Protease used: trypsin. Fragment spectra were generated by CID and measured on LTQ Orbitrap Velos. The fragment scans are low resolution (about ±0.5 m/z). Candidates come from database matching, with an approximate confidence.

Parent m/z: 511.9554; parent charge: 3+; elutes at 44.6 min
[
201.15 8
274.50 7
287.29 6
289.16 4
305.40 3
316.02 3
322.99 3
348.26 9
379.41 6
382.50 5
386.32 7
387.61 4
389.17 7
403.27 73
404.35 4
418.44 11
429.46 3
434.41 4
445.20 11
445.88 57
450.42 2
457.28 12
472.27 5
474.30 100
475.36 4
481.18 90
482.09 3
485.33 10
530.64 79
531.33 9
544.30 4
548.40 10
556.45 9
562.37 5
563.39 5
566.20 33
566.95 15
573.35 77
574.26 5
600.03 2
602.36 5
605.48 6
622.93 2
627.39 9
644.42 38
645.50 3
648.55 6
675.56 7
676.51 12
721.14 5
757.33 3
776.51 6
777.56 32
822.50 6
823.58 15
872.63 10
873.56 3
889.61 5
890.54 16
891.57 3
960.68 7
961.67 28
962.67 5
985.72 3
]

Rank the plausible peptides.
1. (+304.21)-LTEELAVANNR: very strong, 99%

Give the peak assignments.
287.29 y5^2, 289.16 y2, 379.41 y7^2, 403.27 y3, 404.35 y3 M+1, 418.44 b1, 445.88 b5^2, 457.28 y4-NH3, 474.30 y4, 475.36 y4 M+1, 481.18 b6^2, 530.64 b7^2, 566.20 b8^2, 573.35 y5, 574.26 y5 M+1, 627.39 y6-NH3, 644.42 y6, 645.50 y6 M+1, 648.55 b3, 777.56 b4, 872.63 b5-H2O, 873.56 b5-H2O M+1, 890.54 b5, 891.57 b5 M+1, 961.67 b6, 962.67 b6 M+1

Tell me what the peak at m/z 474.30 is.
The peak at m/z 474.30 belongs to y4, i.e. the last 4 residues (ANNR), charge 1+.